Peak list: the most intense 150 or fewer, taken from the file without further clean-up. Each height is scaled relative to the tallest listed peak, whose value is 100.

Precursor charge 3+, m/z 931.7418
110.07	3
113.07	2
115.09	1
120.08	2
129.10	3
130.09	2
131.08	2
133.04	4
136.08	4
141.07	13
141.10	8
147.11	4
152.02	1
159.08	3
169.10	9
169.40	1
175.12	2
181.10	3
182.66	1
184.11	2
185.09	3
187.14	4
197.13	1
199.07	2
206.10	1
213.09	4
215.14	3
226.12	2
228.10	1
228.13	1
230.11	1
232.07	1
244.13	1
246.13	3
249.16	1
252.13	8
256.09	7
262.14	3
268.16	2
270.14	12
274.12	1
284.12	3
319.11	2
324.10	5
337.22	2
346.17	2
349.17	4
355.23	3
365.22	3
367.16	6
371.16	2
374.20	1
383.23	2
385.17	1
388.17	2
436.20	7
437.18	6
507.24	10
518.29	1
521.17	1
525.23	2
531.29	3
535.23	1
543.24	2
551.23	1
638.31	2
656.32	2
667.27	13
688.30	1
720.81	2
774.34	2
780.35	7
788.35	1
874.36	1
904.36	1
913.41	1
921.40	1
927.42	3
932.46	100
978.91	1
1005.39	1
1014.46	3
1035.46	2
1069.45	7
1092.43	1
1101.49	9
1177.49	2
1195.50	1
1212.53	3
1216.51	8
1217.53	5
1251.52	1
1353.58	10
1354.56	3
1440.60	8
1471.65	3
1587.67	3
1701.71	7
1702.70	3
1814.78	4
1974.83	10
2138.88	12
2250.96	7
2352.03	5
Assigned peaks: y1+ at 147.11 | y2+ at 262.14 | y3+ at 349.17 | y4+ at 436.20 | y5+ at 507.24 | y6+ at 667.27 | y7+ at 780.35 | y8+ at 927.42 | y9+ at 1014.46 | y10+ at 1101.49 | y11+ at 1216.51 | y12+ at 1353.58 | y13+ at 1440.60 | y13++ at 720.81 | y14+ at 1587.67 | y15+ at 1701.71 | y16+ at 1814.78 | y17+ at 1974.83 | y18++ at 1069.45 | y19+ at 2250.96 | y20+ at 2352.03 | b2+ at 159.08 | b4+ at 371.16 | b6+ at 543.24 | b7+ at 656.32 | y1-H2O+ at 129.10 | y1-NH3+ at 130.09 | y2-H2O+ at 244.13 | y17-H2O++ at 978.91 | b2-H2O+ at 141.07 | b3-H2O+ at 256.09 | b6-H2O+ at 525.23 | b7-H2O+ at 638.31 | a2+ at 131.08 | int. PA-CO at 141.10 | int. PA at 169.10 | int. DP-CO at 185.09 | int. TL-CO at 187.14 | int. TL-H2O at 197.13 | int. DP at 213.09 | int. TL at 215.14 | int. IN at 228.13 | int. C(+57.02)A at 232.07 | int. C(+57.02)I-CO at 246.13 | int. PAT-H2O at 252.13 | int. PAT at 270.14 | int. C(+57.02)I at 274.12 | int. DPA at 284.12 | int. C(+57.02)AS at 319.11 | int. YC(+57.02) at 324.10 | int. PATL at 383.23 | int. C(+57.02)IN at 388.17 | int. LYC(+57.02) at 437.18 | int. C(+57.02)INF at 535.23 | int. YC(+57.02)IN at 551.23 | immonium H at 110.07 | immonium F at 120.08 | immonium C(cam) at 133.04 | immonium Y at 136.08
Candidates:
* GTDPATLYC(+57.02)INFSHDSSFLC(+57.02)ASSDK (confidence 99%)
Mods: carbamidomethylation on C9 and carbamidomethylation on C20
Calculated monoisotopic mass: 2792.2058 Da
Mass error: -0.8 ppm
Share of listed intensity explained: 59%
Residues the ladder does not order: G1-T2, D3-P4

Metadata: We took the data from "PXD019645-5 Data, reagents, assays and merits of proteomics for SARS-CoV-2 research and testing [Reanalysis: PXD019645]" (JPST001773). Cell lysate digested and fractionated offline (about 48 fractions); fractions analysed by LC-MS/MS on an Orbitrap Fusion Lumos, processed with MaxQuant. Digestion protease: trypsin. Instrument for these spectra: Orbitrap Fusion Lumos.